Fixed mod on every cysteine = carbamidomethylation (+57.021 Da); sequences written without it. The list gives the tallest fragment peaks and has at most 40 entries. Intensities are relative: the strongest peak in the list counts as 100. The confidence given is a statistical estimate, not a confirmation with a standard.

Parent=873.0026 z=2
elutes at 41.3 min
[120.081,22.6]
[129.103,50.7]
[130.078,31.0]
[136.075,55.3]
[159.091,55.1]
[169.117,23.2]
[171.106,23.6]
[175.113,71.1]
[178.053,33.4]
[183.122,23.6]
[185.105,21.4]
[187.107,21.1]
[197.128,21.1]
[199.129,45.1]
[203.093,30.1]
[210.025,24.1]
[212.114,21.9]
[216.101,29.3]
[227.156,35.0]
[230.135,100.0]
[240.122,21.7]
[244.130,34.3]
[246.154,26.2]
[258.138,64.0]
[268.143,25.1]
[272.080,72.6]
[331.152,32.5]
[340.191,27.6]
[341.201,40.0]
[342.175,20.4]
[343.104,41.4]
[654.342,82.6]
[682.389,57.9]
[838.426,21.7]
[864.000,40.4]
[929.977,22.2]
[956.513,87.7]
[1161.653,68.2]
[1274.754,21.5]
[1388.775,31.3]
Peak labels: no ion series assigned
Top hit: unknown
Precursor neutral mass: 1743.991 Da

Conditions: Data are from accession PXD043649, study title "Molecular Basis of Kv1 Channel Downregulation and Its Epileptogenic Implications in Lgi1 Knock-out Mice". The material is from Mus musculus. Recorded for this sample: extract: anti-Kv1.2 immunoprecipitate (CHAPS-solubilised). The peptides result from digestion with trypsin. The mass spectrometer was Q Exactive.